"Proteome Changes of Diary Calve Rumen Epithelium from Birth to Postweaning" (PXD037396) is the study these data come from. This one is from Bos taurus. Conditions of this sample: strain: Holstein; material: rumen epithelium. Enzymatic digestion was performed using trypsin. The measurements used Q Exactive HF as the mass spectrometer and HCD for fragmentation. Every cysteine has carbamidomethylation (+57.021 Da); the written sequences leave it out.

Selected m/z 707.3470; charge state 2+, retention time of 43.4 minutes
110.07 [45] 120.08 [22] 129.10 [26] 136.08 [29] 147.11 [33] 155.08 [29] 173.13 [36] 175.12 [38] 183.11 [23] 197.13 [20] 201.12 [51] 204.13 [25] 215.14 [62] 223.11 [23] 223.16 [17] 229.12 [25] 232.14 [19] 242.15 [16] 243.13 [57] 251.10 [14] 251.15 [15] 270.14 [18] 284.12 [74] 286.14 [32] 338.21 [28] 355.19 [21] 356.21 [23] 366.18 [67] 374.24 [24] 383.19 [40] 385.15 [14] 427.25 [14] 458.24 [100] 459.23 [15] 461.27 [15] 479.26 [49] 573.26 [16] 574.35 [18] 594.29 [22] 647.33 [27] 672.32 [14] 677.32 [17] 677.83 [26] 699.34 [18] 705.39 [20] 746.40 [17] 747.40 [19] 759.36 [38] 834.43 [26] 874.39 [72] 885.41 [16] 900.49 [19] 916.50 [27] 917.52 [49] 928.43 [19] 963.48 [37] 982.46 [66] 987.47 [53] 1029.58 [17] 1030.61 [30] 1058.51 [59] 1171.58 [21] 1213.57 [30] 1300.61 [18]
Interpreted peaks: 129.10 (y1-H2O), 136.08 (Imm-Y), 147.11 (y1), 173.13 (a2), 183.11 (b2-H2O), 201.12 (b2), 270.14 (b3-H2O), 461.27 (y4), 574.35 (y5), 705.39 (y6), 834.43 (y7), 963.48 (y8), 1213.57 (y10), 1300.61 (y11)
Sequence: LSSYEEMLQSVK
Estimated confidence: high
Elemental formula: C61H100N14O22S | Calculated mass: 1412.6857 Da | Error: -4.4 ppm | Intensity explained: 19% | Bonds covered: 8 of 11
Further peaks fit a co-eluting peptide: ELLALDSVDPEGR, charge 2, m/z 707.36; its peaks: 175.12 (y1), 232.14 (y2), 243.13 (b2), 458.24 (y4), 573.26 (y5), 759.36 (y7), 874.39 (y8), 987.47 (y9), 1058.51 (y10)